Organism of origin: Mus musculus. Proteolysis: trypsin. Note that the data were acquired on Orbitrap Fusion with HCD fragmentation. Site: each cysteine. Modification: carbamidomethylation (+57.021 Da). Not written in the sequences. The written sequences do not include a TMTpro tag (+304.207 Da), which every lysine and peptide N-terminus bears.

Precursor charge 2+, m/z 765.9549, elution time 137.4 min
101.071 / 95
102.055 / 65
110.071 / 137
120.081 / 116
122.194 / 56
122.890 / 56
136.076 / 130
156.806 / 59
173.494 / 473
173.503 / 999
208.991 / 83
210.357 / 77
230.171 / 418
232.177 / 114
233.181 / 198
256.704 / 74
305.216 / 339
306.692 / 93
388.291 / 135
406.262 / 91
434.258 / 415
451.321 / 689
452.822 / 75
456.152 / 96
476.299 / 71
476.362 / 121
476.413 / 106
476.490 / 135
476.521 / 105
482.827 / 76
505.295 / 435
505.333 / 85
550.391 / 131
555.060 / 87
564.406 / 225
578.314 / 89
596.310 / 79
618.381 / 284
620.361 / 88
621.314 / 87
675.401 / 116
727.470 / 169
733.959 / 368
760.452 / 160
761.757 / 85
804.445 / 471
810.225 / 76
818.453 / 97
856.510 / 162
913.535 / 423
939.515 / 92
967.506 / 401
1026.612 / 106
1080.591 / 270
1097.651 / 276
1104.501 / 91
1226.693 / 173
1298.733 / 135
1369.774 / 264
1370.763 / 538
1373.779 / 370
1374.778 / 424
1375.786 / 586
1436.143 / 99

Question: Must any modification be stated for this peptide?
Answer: No, there is none to report.

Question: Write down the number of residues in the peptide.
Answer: The peptide is 8 residues long.

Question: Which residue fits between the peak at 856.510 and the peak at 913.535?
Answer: The gap is 57.025, which matches glycine (G), residue mass 57.021.

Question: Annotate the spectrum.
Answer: y1 (451.321), y2 (564.406), y3 (727.470), y4 (856.510), y5 (913.535), y6 (1026.612), y7 (1097.651), b1 (434.258), b2 (505.295), b3 (618.381), b4 (675.401), b5 (804.445), b6 (967.506), b7 (1080.591), a1 (406.262), a6 (939.515), imm E (102.055), imm Y (136.076), intact tag (305.216)

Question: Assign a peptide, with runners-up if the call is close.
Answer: EALGEYLK (99%)

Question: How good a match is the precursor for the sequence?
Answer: Since the calculated m/z is 765.9548, the error works out to +0.1 ppm.

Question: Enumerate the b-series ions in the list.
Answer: b1, b2, b3, b4, b5, b6 and b7.

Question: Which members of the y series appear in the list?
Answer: y1, y2, y3, y4, y5, y6 and y7.